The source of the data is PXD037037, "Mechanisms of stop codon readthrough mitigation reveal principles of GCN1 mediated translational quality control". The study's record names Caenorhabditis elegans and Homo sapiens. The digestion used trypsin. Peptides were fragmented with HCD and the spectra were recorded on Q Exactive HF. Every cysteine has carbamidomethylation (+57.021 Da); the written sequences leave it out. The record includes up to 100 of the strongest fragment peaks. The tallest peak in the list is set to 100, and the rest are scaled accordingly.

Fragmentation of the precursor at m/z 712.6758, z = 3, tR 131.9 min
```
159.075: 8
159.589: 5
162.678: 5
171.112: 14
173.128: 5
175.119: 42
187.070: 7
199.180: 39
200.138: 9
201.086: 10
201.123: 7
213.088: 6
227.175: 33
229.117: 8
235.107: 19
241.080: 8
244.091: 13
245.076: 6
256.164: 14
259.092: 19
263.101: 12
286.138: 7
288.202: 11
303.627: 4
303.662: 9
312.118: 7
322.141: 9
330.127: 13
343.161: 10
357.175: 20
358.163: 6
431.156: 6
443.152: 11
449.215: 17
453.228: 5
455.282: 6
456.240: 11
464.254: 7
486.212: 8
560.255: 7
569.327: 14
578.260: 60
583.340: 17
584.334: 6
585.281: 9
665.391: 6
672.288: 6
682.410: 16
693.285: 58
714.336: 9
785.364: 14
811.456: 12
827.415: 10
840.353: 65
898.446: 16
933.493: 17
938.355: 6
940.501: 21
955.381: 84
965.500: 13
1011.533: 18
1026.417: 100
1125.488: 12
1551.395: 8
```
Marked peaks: -
Ranking: unassigned
Neutral mass: 2135.006 Da